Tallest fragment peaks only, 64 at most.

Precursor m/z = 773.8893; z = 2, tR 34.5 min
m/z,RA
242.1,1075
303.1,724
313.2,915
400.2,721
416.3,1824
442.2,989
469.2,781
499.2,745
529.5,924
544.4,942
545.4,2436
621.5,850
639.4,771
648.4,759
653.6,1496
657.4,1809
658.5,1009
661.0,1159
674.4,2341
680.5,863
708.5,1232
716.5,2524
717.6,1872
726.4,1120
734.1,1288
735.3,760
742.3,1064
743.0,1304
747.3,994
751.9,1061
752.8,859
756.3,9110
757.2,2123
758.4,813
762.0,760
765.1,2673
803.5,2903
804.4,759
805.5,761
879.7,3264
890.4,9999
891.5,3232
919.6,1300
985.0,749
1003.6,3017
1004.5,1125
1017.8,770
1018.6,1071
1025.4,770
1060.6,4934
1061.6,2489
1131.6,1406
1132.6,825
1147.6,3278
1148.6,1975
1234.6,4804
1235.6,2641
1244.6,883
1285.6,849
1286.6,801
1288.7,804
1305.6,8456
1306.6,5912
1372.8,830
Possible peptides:
#1 IQASSGLSEEEIQR	firm, 99%
Modifications: none | Formula: C63H107N19O26 | Share of listed intensity explained: 65% | Bond coverage: 12 of 13 | Order taken from the database: I1-Q2
Annotated peaks:
y2 303.1
y3 416.3
y4 545.4
y5 674.4
y6 803.5
y7 890.4
y8 1003.6
y9 1060.6
y10 1147.6
y11 1234.6
y12 1305.6
y12^2 653.6
b2 242.1
b3 313.2
b4 400.2
b6 544.4
b7 657.4
b11 1131.6
b12 1244.6
b13 1372.8
b5-18 469.2
b7-18 639.4
b8-18 726.4
p-18^2 765.1
b7 iso1 658.5
y6 iso1 804.4
y7 iso1 891.5
y8 iso1 1004.5
y9 iso1 1061.6
b11 iso1 1132.6
y10 iso1 1148.6
y11 iso1 1235.6
y12 iso1 1306.6

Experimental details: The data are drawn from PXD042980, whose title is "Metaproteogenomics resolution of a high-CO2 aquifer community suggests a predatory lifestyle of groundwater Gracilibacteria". Filter protein extraction (SDS, sonication, TCA precipitation), SDS-PAGE with ten gel slices per lane, in-gel trypsin digestion; C18 nanoLC (82 min gradient) on LTQ Orbitrap Elite, CID top 20 DDA. Conditions of this sample: organism: groundwater microbial community; material: filtered groundwater biomass; setting: high-CO2 cold-water geyser groundwater; extract: SDS protein extract, in-gel tryptic digest. Protease for the digest: trypsin. Acquisition details: instrument LTQ Orbitrap Elite, fragmentation CID. Fragments were measured at unit resolution, so match them within 0.5 m/z.